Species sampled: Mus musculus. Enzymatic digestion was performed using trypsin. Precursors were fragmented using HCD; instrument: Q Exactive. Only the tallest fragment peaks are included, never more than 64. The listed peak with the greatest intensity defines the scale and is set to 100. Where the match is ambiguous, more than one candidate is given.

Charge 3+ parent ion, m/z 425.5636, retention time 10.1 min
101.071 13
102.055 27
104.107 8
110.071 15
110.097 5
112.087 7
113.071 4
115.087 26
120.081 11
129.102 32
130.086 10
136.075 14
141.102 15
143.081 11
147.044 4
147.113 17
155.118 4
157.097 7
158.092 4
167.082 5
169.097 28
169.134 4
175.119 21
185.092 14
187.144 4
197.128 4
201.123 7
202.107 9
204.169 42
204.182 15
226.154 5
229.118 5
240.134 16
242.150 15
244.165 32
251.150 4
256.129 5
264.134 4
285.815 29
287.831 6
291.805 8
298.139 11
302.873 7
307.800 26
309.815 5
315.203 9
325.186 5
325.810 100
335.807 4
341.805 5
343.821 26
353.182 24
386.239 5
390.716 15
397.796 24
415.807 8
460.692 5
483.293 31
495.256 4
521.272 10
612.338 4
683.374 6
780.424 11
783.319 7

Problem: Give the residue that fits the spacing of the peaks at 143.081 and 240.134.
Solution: It works out to 97.053, which fits proline (P) (residue mass 97.053).

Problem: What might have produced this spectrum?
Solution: {"AAPSPAPAEPAAPK": "firm, 99%"}

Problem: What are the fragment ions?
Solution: 147.113 -> y1; 244.165 -> y2; 315.203 -> y3; 386.239 -> y4; 483.293 -> y5; 242.150 -> y5^2; 612.338 -> y6; 683.374 -> y7; 780.424 -> y8; 390.716 -> y8^2; 143.081 -> b2; 240.134 -> b3; 495.256 -> b6; 129.102 -> y1-H2O; 130.086 -> y1-NH3; 226.154 -> y2-H2O; 115.087 -> a2; 256.129 -> int. APS; 298.139 -> int. PAE; 353.182 -> int. APSP; 521.272 -> int. PSPAPA; 102.055 -> E immonium

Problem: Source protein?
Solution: BAG family molecular chaperone regulator 3 (Bag3, Q9JLV1), residues 401 to 414.